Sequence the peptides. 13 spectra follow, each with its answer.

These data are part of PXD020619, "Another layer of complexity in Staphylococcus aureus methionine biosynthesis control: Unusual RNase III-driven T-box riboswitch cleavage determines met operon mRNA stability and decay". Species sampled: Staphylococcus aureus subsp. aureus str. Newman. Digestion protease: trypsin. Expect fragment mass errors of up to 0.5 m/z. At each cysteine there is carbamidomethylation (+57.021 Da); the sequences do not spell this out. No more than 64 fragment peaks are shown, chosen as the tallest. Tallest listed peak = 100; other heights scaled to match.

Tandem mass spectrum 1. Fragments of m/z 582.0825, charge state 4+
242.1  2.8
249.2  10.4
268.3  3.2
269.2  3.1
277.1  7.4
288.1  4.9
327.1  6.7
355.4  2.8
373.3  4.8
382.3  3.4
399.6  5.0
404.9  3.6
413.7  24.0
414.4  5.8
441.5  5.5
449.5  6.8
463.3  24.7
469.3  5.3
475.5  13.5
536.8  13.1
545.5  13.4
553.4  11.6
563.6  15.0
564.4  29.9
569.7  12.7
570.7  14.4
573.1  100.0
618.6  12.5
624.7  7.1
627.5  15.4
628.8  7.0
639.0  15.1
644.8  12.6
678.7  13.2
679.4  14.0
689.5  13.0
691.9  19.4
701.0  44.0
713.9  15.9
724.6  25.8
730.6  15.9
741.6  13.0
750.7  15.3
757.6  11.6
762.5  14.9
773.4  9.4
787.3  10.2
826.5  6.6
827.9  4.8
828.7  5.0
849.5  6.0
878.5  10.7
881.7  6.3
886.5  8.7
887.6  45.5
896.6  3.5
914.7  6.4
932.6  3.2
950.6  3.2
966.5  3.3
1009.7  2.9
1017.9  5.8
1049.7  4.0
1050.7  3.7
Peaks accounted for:
570.7: y(10)++
627.5: y(11)++
701.0: y(12)++
750.7: y(13)++
966.5: y(17)++
644.8: y(17)+++
689.5: b(7)+
826.5: b(8)+
536.8: b(10)++
628.8: b(12)++
679.4: b(13)++
827.9: b(16)++
896.6: b(17)++
724.6: b(20)+++
950.6: y(8)-H2O+
618.6: y(11)-H2O++
741.6: y(13)-H2O++
762.5: b(15)-H2O++
887.6: b(17)-H2O++
463.3: b(9)++ or a(5)+
713.9: y(19)+++ or b(14)-H2O++
Peptide candidates: {"DAAK(+8)PVVHVFIATSPIHLEHK(+8)": "99%"}
Mods: a heavy SILAC label on K4 and a heavy SILAC label on K21; Chemical formula: C95[13C]12H169N25[15N]4O28; Order not shown by the fragments: D1-K4, P5-V7, S14-I16, L18-H20

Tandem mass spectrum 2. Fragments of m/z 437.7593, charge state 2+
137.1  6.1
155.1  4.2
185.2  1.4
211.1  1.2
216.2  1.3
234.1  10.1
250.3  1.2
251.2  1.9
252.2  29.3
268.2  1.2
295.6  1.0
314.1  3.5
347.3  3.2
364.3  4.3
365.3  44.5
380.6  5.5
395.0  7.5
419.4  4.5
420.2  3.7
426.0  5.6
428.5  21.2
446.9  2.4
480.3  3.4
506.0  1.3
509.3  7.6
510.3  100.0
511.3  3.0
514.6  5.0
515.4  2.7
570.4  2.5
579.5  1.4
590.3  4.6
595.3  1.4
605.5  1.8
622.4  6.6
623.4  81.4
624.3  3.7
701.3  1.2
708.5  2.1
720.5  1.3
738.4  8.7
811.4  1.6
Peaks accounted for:
155.1: y(1)+
252.2: y(2)+
365.3: y(3)+
480.3: y(4)+
708.5: y(6)+
510.3: b(4)+
623.4: b(5)+
137.1: y(1)-H2O+
234.1: y(2)-H2O+
347.3: y(3)-H2O+
428.5: precursor-H2O++
511.3: b(4)+ iso1
624.3: b(5)+ iso1
Peptide candidates: {"R(+10)VEDIPK(+8)": "99%"}
Mods: a heavy SILAC label on R1 and a heavy SILAC label on K7; Chemical formula: C25[13C]12H65N5[15N]6O12; Order not shown by the fragments: V2-E3

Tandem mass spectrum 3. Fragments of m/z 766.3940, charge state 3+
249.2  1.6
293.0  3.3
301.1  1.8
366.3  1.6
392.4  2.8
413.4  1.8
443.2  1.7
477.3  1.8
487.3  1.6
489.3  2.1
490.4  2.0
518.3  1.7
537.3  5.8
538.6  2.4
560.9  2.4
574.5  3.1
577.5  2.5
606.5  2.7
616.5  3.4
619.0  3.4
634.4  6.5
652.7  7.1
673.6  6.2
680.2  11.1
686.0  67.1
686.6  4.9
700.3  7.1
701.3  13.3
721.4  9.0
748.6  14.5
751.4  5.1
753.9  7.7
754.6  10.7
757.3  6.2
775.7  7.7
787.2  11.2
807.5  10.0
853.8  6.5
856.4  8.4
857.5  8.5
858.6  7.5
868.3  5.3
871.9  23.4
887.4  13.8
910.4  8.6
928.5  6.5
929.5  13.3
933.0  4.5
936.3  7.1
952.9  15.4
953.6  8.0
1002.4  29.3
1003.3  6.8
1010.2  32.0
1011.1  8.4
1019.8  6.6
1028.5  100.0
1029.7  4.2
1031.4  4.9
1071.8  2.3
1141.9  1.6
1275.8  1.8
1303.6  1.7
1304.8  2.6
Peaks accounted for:
807.5: y(14)++
871.9: y(15)++
929.5: y(16)++
686.0: y(18)+++
560.9: y(10)-H2O++
680.2: y(18)-H2O+++
537.3: b(5)-H2O+
721.4: y(7)-H2O+ or b(12)-H2O++
1028.5: y(18)++ or b(18)++
Peptide candidates: {"QLPTDETNFIYHVAQQVASK(+8)": "90%"}
Mods: a heavy SILAC label on K20; Chemical formula: C96[13C]6H157N25[15N]2O33; Order not shown by the fragments: Q1-L2, P3-T4, T7-K20

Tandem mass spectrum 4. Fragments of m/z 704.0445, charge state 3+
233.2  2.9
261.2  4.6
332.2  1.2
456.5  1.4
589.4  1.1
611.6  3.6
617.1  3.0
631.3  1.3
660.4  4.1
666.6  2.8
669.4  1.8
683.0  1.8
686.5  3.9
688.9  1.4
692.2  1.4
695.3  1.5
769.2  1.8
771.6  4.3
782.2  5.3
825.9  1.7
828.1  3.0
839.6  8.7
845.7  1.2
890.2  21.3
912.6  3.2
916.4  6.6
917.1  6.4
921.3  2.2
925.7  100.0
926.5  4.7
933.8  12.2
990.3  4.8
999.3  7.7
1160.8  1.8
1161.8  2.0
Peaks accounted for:
912.6: y(8)+
782.2: y(13)++
839.6: y(14)++
890.2: y(15)++
925.7: y(16)++
999.3: y(17)++
666.6: y(17)+++
261.2: b(2)+
332.2: b(3)+
916.4: y(16)-H2O++
828.1: b(14)-H2O++
233.2: a(2)+
Peptide candidates: {"LFATDWDNVK(+8)PDVYILGK(+8)": "90%"}
Mods: a heavy SILAC label on K10 and a heavy SILAC label on K18; Chemical formula: C87[13C]12H148N18[15N]4O28; Order not shown by the fragments: W6-K10, P11-K18

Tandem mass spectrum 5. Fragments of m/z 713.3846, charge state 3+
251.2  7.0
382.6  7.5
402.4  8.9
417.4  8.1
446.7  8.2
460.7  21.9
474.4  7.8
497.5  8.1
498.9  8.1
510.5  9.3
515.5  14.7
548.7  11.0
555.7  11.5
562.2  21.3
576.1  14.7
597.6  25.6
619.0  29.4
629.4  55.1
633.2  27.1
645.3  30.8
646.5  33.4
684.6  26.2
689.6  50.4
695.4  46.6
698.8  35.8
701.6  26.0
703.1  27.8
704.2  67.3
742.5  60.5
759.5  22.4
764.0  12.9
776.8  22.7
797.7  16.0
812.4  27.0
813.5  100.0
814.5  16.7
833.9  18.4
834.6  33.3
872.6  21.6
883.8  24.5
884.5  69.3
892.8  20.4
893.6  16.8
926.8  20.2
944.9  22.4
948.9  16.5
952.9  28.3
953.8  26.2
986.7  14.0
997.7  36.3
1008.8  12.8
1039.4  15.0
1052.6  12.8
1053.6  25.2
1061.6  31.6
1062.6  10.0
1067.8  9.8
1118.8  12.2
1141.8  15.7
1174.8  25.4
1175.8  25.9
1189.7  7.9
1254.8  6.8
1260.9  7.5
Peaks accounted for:
402.4: y(3)+
515.5: y(4)+
629.4: y(5)+
742.5: y(6)+
813.5: y(7)+
884.5: y(8)+
997.7: y(9)+
764.0: y(14)++
944.9: y(18)++
1141.8: b(11)+
1254.8: b(12)+
698.8: b(14)++
812.4: b(16)++
948.9: b(18)++
695.4: b(7)-H2O+
619.0: b(12)-H2O++
814.5: y(7)+ iso1
Peptide candidates: {"IK(+8)TGFGTGGWQLAALNICSK(+8)": "99%"}
Mods: a heavy SILAC label on K2 and a heavy SILAC label on K20; Chemical formula: C83[13C]12H152N22[15N]4O27S; Order not shown by the fragments: I1-K2, T3-G6, T7-Q11, S19-K20

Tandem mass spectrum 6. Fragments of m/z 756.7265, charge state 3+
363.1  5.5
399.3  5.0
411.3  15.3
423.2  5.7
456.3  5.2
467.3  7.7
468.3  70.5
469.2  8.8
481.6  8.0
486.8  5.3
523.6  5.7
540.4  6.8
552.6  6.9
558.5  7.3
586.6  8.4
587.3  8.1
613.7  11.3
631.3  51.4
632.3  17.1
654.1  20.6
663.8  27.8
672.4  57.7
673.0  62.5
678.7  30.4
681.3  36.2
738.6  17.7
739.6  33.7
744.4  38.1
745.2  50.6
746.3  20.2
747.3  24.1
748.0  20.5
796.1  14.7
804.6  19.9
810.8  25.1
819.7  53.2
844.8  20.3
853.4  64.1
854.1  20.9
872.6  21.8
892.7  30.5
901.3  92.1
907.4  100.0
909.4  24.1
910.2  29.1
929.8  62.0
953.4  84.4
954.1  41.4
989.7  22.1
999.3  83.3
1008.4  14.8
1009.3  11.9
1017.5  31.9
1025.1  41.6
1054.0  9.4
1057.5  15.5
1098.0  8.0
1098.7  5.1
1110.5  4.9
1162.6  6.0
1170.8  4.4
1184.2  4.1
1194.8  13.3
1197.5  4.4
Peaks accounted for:
411.3: y(3)+
468.3: y(4)+
631.3: y(5)+
744.4: y(6)+
907.4: y(7)+
540.4: y(9)++
1194.8: y(10)+
853.4: y(15)++
481.6: b(9)++
681.3: b(13)++
819.7: b(15)++
901.3: b(16)++
929.8: b(17)++
586.6: b(11)-H2O++
399.3: a(4)+
469.2: y(4)+ iso1
632.3: y(5)+ iso1
Peptide candidates: {"QAINHGINLLDTAYIYGPER(+10)": "90%"}
Mods: a heavy SILAC label on R20; Chemical formula: C95[13C]6H156N24[15N]4O31; Order not shown by the fragments: Q1-H5, G6-L9, T12-A13, P18-R20

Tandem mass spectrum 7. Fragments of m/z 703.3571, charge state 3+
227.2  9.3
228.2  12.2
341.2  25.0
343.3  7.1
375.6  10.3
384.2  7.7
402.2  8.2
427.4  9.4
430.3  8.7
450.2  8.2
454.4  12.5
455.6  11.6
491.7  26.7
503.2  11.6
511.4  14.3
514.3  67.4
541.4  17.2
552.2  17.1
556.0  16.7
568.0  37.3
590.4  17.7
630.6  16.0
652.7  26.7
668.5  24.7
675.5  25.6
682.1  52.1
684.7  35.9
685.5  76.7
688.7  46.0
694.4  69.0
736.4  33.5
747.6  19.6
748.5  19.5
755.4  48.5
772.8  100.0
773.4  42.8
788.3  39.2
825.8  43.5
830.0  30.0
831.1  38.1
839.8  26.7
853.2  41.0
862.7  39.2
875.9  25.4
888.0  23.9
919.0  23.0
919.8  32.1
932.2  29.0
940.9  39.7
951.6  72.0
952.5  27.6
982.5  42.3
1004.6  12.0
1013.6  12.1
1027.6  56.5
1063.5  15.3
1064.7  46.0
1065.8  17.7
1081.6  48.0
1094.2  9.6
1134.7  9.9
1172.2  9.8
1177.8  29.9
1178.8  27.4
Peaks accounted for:
430.3: y(3)+
1027.6: y(8)+
514.3: y(8)++
684.7: y(11)++
940.9: y(16)++
228.2: b(2)+
343.3: b(3)+
982.5: b(9)+
491.7: b(9)++
1081.6: b(10)+
541.4: b(10)++
831.1: b(15)-H2O++
Peptide candidates: {"NIDAVINIEVPEEELMNR(+10)": "85%"}
Mods: a heavy SILAC label on R18; Chemical formula: C83[13C]6H148N20[15N]4O32S; Order not shown by the fragments: N1-I2, A4-N7, I8-E9, P11-L15, M16-R18

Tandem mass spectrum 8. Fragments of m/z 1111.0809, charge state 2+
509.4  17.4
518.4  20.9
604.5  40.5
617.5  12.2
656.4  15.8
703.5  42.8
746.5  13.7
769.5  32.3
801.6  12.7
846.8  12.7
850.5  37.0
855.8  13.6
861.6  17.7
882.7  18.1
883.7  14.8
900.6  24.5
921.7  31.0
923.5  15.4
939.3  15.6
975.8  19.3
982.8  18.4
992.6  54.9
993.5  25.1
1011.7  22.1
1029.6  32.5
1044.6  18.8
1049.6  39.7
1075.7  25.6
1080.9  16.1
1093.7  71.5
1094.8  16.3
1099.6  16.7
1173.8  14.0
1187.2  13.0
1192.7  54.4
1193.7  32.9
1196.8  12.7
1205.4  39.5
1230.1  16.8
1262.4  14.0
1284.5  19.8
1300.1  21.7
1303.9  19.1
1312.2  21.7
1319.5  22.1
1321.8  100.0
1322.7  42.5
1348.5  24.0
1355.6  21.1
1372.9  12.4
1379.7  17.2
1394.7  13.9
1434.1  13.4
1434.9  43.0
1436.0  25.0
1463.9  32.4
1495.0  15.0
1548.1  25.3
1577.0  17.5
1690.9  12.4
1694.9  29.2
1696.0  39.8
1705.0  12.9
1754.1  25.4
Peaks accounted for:
518.4: y(4)+
617.5: y(5)+
746.5: y(6)+
861.6: y(7)+
992.6: y(8)+
1192.7: y(10)+
1321.8: y(11)+
1434.9: y(12)+
1548.1: y(13)+
1694.9: y(14)+
900.6: b(9)+
1029.6: b(10)+
509.4: b(6)-H2O+
656.4: b(7)-H2O+
769.5: b(8)-H2O+
882.7: b(9)-H2O+
1011.7: b(10)-H2O+
993.5: y(8)+ iso1
1193.7: y(10)+ iso1
1322.7: y(11)+ iso1
1436.0: y(12)+ iso1
Peptide candidates: {"EGGLGLFLIESLMDEVTVYK(+8)": "99%"}
Mods: a heavy SILAC label on K20; Chemical formula: C95[13C]6H161N19[15N]2O32S; Order not shown by the fragments: E1-L6, S11-L12, T17-K20

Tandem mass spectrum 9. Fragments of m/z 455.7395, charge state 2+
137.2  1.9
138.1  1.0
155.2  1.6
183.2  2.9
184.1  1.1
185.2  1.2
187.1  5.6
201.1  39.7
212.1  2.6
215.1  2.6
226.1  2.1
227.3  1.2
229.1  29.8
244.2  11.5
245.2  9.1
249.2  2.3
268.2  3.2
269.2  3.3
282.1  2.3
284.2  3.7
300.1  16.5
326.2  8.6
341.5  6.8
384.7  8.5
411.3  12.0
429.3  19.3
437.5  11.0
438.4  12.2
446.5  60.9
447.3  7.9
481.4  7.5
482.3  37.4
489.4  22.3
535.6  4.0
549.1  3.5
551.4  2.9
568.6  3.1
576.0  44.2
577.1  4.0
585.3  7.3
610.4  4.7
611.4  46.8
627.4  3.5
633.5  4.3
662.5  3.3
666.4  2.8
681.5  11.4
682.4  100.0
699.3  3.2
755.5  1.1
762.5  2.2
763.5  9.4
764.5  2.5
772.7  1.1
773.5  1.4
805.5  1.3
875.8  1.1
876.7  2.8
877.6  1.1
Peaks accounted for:
155.2: y(1)+
326.2: y(3)+
482.3: y(5)+
611.4: y(6)+
682.4: y(7)+
229.1: b(2)+
300.1: b(3)+
429.3: b(4)+
585.3: b(6)+
699.3: b(7)+
137.2: y(1)-H2O+
282.1: b(3)-H2O+
411.3: b(4)-H2O+
201.1: a(2)+
446.5: precursor-H2O++
Peptide candidates: {"DLAEGVNGK(+8)": "99%"}
Mods: a heavy SILAC label on K9; Chemical formula: C31[13C]6H63N9[15N]2O15; Order not shown by the fragments: D1-L2, G5-V6

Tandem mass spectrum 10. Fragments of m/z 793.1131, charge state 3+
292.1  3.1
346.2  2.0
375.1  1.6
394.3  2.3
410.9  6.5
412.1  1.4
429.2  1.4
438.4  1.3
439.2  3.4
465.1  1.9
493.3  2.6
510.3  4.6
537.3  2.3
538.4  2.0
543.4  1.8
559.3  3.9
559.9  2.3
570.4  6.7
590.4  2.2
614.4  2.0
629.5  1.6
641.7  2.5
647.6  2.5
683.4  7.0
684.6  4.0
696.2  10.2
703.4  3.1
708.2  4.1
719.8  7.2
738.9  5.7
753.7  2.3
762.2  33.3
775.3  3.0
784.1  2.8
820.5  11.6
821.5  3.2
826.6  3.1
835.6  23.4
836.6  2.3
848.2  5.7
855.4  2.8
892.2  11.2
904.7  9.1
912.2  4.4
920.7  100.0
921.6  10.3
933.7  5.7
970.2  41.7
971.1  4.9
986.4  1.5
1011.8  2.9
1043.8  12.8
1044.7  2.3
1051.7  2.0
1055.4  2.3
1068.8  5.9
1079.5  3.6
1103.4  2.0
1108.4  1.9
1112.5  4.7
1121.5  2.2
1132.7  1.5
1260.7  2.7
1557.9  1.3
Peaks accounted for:
570.4: y(5)+
683.4: y(6)+
820.5: y(7)+
410.9: y(7)++
933.7: y(8)+
762.2: y(14)++
835.6: y(15)++
892.2: y(16)++
920.7: y(17)++
970.2: y(18)++
1043.8: y(19)++
696.2: y(19)+++
292.1: b(3)+
439.2: b(4)+
855.4: b(8)+
1260.7: b(12)+
1557.9: b(15)+
904.7: b(17)++
1068.8: b(20)++
826.6: y(15)-H2O++
684.6: y(6)+ iso1
821.5: y(7)+ iso1
Peptide candidates: {"YGAFVGLFPGK(+8)DALLHISQISK(+8)": "99%"}
Mods: a heavy SILAC label on K11 and a heavy SILAC label on K22; Chemical formula: C100[13C]12H173N23[15N]4O29; Order not shown by the fragments: Y1-A3, P9-D12, A13-L14, S18-I20, S21-K22

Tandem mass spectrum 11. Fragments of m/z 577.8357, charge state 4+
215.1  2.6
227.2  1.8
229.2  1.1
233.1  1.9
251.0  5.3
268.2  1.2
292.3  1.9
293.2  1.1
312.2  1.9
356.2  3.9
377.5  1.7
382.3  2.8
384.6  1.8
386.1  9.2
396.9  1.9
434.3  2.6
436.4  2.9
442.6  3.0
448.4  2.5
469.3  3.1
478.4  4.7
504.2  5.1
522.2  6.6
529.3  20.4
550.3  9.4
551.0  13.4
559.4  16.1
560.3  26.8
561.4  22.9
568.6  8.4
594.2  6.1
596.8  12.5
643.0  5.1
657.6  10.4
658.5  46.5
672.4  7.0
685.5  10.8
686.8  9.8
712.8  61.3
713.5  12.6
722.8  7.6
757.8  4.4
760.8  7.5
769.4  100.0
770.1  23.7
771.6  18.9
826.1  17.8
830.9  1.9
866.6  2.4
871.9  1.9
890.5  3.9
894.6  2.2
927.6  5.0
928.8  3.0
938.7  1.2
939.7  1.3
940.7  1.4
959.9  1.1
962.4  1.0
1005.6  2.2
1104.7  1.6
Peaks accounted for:
382.3: y(3)+
529.3: y(4)+
658.5: y(5)+
771.6: y(6)+
434.3: b(4)+
712.8: b(13)++
769.4: b(14)++
826.1: b(15)++
890.5: b(16)++
866.6: y(7)-H2O+
Peptide candidates: {"K(+8)VVVVDDEK(+8)PIADILEFNLK(+8)": "90%"}
Mods: a heavy SILAC label on K1, a heavy SILAC label on K9 and a heavy SILAC label on K20; Chemical formula: C87[13C]18H174N18[15N]6O32; Order not shown by the fragments: K1-V4, V5-D13, N18-K20

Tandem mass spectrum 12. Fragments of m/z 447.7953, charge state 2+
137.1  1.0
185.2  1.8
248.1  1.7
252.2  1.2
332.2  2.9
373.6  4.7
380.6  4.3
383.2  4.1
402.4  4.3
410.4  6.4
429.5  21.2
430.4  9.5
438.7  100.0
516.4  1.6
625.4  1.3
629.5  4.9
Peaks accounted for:
252.2: y(2)+
629.5: y(5)+
383.2: y(6)++
248.1: b(2)-H2O+
625.4: b(5)-H2O+
438.7: precursor-H2O++
Peptide candidates: {"EK(+8)LK(+8)QPK(+8)": "98%"}
Mods: a heavy SILAC label on K2, a heavy SILAC label on K4 and a heavy SILAC label on K7; Chemical formula: C21[13C]18H71N5[15N]6O11; Order not shown by the fragments: L3-Q5, P6-K7

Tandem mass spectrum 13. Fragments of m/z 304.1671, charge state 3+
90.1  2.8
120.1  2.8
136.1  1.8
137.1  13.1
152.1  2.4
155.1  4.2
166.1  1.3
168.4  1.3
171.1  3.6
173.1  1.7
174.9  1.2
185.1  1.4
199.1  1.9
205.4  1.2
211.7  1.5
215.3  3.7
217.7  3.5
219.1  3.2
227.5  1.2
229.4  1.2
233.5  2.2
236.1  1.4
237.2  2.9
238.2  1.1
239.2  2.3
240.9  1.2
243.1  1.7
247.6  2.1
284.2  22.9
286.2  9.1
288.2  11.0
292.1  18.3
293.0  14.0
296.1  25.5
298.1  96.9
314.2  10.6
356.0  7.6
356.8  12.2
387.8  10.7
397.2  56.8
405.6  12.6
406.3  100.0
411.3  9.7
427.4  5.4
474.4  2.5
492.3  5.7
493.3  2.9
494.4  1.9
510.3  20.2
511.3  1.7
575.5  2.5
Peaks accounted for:
155.1: y(1)+
474.4: y(4)+
288.2: y(5)++
356.8: y(6)++
406.3: y(7)++
219.1: b(4)++
247.6: b(5)++
137.1: y(1)-H2O+
284.2: y(2)-H2O+
397.2: y(7)-H2O++
296.1: b(6)-H2O++
171.1: a(2)+
298.1: precursor-H2O+++
120.1: imm F
Peptide candidates: {"VVHTGDFK(+8)": "98%"}
Mods: a heavy SILAC label on K8; Chemical formula: C35[13C]6H63N9[15N]2O12; Order not shown by the fragments: D6-F7